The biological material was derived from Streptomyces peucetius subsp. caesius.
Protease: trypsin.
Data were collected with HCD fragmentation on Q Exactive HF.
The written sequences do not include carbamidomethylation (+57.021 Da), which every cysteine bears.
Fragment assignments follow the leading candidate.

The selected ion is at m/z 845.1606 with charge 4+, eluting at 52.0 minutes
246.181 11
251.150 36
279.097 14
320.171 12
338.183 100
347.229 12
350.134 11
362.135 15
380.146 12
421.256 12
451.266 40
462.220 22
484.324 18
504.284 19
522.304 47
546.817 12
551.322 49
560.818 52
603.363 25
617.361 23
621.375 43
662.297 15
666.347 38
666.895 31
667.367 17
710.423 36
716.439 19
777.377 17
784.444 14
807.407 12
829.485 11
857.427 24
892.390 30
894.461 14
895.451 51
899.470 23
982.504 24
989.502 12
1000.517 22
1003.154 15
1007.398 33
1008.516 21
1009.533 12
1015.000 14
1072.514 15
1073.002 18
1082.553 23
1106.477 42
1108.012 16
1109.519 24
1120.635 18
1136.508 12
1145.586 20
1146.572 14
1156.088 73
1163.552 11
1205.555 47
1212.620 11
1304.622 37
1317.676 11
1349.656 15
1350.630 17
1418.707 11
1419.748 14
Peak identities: 246.18 = y2, 251.15 = int HL, 279.10 = int YD, 320.17 = b3-H2O, 338.18 = b3, 347.23 = y3, 350.13 = int YAD, 362.14 = int YDT-H2O, 380.15 = int YDT, 421.26 = int VHLA, 451.27 = b4, 504.28 = b5-H2O, 522.30 = b5, 551.32 = y5, 603.36 = b6-H2O, 621.38 = b6, 666.35 = y6, 777.38 = y7-NH3, 784.44 = b7, 857.43 = y16²⁺, 895.45 = y8, 899.47 = b8, 982.50 = b9-H2O, 1000.52 = b9, 1008.52 = y9, 1015.00 = y18²⁺, 1072.51 = y19²⁺, 1108.01 = y20²⁺, 1145.59 = y10, 1163.55 = b10, 1317.68 = y12, 1349.66 = b12, 1418.71 = y13
Interpretation: TVHLAVYDTYADWETGHTTAHLTQN(deam)GFTVK
How sure: near certain, 99%
Other contenders: none close
PTMs: deamidation on N25
Molecular formula: C152H221N39O49
Theoretical neutral mass: 3376.6000 Da
Mass error: +3.9 ppm
Intensity explained: 52%
Cleavages seen: 20 of 29
Measured neutral mass: 3376.613 Da
Order taken from the database: T1-H3, W13-E14, T15-H17, T19-A20, T23-Q24, G26-F27, V29-K30